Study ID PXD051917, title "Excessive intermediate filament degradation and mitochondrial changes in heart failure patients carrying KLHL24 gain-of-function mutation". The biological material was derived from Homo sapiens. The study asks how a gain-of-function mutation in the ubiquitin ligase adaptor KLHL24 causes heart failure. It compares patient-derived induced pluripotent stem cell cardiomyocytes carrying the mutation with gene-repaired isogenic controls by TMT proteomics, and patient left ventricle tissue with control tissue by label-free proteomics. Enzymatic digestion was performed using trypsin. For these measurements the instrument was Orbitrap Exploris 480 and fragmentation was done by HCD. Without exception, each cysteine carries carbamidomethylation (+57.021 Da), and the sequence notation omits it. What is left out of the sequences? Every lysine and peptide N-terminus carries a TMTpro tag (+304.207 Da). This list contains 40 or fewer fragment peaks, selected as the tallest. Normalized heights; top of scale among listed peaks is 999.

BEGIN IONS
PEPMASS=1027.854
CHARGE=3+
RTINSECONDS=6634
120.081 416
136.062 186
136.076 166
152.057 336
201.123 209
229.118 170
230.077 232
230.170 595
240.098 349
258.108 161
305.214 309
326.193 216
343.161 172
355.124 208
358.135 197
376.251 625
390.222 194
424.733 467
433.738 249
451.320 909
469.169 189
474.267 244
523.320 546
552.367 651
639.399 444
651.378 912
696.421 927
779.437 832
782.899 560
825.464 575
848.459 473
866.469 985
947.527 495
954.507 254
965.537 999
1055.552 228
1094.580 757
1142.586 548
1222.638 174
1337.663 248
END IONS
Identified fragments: 120.081 immonium F | 201.123 internal IS | 229.118 internal VE | 230.077 internal DN | 240.098 internal EQ-H2O | 258.108 internal EQ | 305.214 tag ion | 343.161 internal DNL | 358.135 internal QDN | 376.251 b(1) | 451.320 y(1) | 523.320 b(2) | 552.367 y(2) | 639.399 y(3) | 651.378 b(3) | 696.421 y(4) | 779.437 b(4) | 825.464 y(5) | 848.459 b(5)-H2O | 866.469 b(5) | 947.527 b(6)-H2O | 954.507 y(6) | 965.537 b(6) | 1055.552 y(7) | 1094.580 b(7) | 1142.586 y(8) | 1222.638 b(8) | 1337.663 b(9)
Candidate peptides:
1. AFQQSVEQDNLFDISTEEGSTK [0.99]
Formula: C121[13C]14H211N29[15N]4O48 | Intensity explained: 79% | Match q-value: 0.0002 | From protein: Protein RRP5 homolog (PDCD11, Q14690) | Measured neutral mass: 3080.540 Da